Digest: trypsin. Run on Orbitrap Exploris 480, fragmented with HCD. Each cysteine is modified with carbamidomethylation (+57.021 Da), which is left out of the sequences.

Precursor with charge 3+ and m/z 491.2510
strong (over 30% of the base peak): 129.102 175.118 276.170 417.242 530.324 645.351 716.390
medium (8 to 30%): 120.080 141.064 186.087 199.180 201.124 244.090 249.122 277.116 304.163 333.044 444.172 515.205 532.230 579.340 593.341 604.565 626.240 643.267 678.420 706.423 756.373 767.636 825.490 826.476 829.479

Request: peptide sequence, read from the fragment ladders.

Precursor m/z 491.2510, charge 3+, neutral mass 1470.731 Da.

y ladder, starting at 19.018 for water plus a proton, read from the C-terminus:
y1 175.118: +156.100 = R
y2 304.163: +129.045 = E
y3 417.242: +113.079 = L/I
y4 530.324: +113.082 = L/I
y5 645.351: +115.027 = D
y6 716.390: +71.039 = A
y7 829.479: +113.089 = L/I
What remains between the final y ion and the whole peptide (MH+)? 642.26 = unidentified residues

Series: b; read from: N-terminus; start: a proton (1.007):
b2 186.087: +185.080 = a gap (could be A + N, or G + Q, in either order)
b4 444.172: +258.085 = tentatively E + E
b5 515.205: +71.033 = A
b6 643.267: +128.062 = Q

So far the sequence reads <gap 185.080><gap 258.085>AQLADLLER, with masses in place of the unread parts. Each L may be isoleucine.

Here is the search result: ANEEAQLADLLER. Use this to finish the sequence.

AN weighs 185.080, for the gap of 185.080.
EE weighs 258.085, for the gap of 258.085.
Whole peptide: calculated 1470.731 Da, measured 1470.731.

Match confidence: 99%
Assignments: y(1) at 175.12, b(2) at 186.09, int. NE at 244.09, y(2) at 304.16, y(3) at 417.24, b(4) at 444.17, b(5) at 515.21, y(4) at 530.32, b(6)-NH3 at 626.24, b(6) at 643.27, y(5) at 645.35, y(6) at 716.39, y(7) at 829.48